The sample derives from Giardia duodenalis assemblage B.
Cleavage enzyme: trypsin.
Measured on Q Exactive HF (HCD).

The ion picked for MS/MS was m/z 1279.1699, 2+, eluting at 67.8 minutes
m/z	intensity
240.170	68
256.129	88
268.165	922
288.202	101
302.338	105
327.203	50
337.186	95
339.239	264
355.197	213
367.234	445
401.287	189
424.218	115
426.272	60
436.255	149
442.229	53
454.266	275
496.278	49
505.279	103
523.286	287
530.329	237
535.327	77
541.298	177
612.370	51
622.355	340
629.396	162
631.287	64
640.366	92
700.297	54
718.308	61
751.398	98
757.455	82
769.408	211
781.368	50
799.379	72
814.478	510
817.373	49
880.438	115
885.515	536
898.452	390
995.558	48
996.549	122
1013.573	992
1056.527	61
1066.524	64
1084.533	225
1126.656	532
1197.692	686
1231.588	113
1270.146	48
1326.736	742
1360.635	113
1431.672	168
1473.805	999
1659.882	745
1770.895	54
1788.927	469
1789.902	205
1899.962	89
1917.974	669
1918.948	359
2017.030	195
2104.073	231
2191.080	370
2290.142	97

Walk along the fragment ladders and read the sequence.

The neutral mass of the precursor (m/z 1279.1699, 2+) is 2556.325 Da.

Reading from the C-terminal end, the y series starts at water plus a proton (19.018):
y2 288.202: +269.184 = tentatively L/I + R, order unknown
y3 401.287: +113.085 = L/I
y4 530.329: +129.042 = E
y5 629.396: +99.067 = V
y6 757.455: +128.059 = Q
y7 814.478: +57.023 = G
y8 885.515: +71.037 = A
y9 1013.573: +128.058 = Q
y10 1126.656: +113.083 = L/I
y11 1197.692: +71.036 = A
y12 1326.736: +129.044 = E
y13 1473.805: +147.069 = F
y14 1659.882: +186.077 = W
y15 1788.927: +129.045 = E
y16 1917.974: +129.047 = E
y17 2017.030: +99.056 = V
y18 2104.073: +87.043 = S
Last y ion to whole peptide (MH+): 453.26 = a stretch that the mass alone does not identify

b ladder, starting at 1.007 for a proton, read from the N-terminus:
b? 268.165: +267.158 = a stretch that the mass alone does not identify
b? 367.234: +99.069 = V
b? 454.266: +87.032 = S
b? 541.298: +87.032 = S
b? 640.366: +99.068 = V
b? 769.408: +129.042 = E
b? 898.452: +129.044 = E
b? 1084.533: +186.081 = W
b? 1231.588: +147.055 = F
b? 1360.635: +129.047 = E
b? 1431.672: +71.037 = A

Result: <267.158>VSSVEEWFEALQAGQVEL<269.184>, incomplete where a mass is shown. L stands for leucine or isoleucine, which have the same mass.

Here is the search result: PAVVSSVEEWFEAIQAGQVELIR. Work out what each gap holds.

The gap of 267.158 is PAV, calculated 267.158.
The gap of 269.184 is IR, calculated 269.185.
The peptide's calculated mass is 2556.322 Da.

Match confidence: 99%
Labelled peaks:
* 240.17 = a3
* 268.17 = b3
* 288.20 = y2
* 339.24 = a4
* 367.23 = b4
* 401.29 = y3
* 426.27 = a5
* 436.26 = b5-H2O
* 442.23 = internal-EAIQ
* 454.27 = b5
* 523.29 = b6-H2O
* 530.33 = y4
* 541.30 = b6
* 612.37 = y5-NH3
* 622.36 = b7-H2O
* 629.40 = y5
* 640.37 = b7
* 751.40 = b8-H2O
* 757.46 = y6
* 769.41 = b8
* 814.48 = y7
* 880.44 = b9-H2O
* 885.52 = y8
* 898.45 = b9
* 995.56 = y9-H2O
* 996.55 = y9-NH3
* 1013.57 = y9
* 1066.52 = b10-H2O
* 1084.53 = b10
* 1126.66 = y10
* 1197.69 = y11
* 1231.59 = b11
* 1326.74 = y12
* 1360.64 = b12
* 1431.67 = b13
* 1473.81 = y13
* 1659.88 = y14
* 1788.93 = y15
* 1899.96 = y16-H2O
* 1917.97 = y16
* 2017.03 = y17
* 2104.07 = y18